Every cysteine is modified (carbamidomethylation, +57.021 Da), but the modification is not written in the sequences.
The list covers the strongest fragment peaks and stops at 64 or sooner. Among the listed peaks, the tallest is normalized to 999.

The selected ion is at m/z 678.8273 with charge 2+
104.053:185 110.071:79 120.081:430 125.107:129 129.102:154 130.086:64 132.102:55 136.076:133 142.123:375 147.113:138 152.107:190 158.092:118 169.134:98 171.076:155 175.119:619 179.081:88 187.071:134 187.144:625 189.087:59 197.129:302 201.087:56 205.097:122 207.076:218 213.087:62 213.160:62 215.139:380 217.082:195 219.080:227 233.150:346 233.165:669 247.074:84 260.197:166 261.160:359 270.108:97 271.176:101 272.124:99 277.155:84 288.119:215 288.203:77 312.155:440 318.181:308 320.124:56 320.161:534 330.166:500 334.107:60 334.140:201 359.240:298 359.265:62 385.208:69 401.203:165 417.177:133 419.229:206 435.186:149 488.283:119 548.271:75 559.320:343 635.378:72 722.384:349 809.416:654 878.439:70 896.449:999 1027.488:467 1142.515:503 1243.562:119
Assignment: LTDMSSYAEALR
Estimated probability: 0.99
Other candidates: none
Modifications: none
Molecular formula: C57H93N15O21S
Monoisotopic mass: 1355.6391 Da
Precursor mass error: +0.7 ppm
Neutral mass: 1355.640 Da
Stretches of unproven order: none
Fragment ions: 896.449 [y8]; 809.416 [y7]; 187.144 [a2]; 175.119 [y1]; 1142.515 [y10]; 330.166 [b3]; 1027.488 [y9]; 312.155 [b3-H2O]; 215.139 [b2]; 722.384 [y6]; 559.320 [y5]; 197.129 [b2-H2O]; 359.240 [y3]; 219.080 [int(MS)]; 217.082 [int(TD)]; 104.053 [Imm-M]; 435.186 [int(YAEA)]; 136.076 [Imm-Y]; 488.283 [y4]; 1243.562 [y11]; 158.092 [y1-NH3]; 271.176 [y2-NH3]; 272.124 [int(AEA)]; 247.074 [int(DM)]; 288.203 [y2]; 878.439 [y8-H2O]; 385.208 [int(AEAL)]; 334.107 [int(DMS)]; 189.087 [int(TD-CO)]; 201.087 [int(AE)]

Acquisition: The sample is from Homo sapiens. Fragmentation was done with HCD.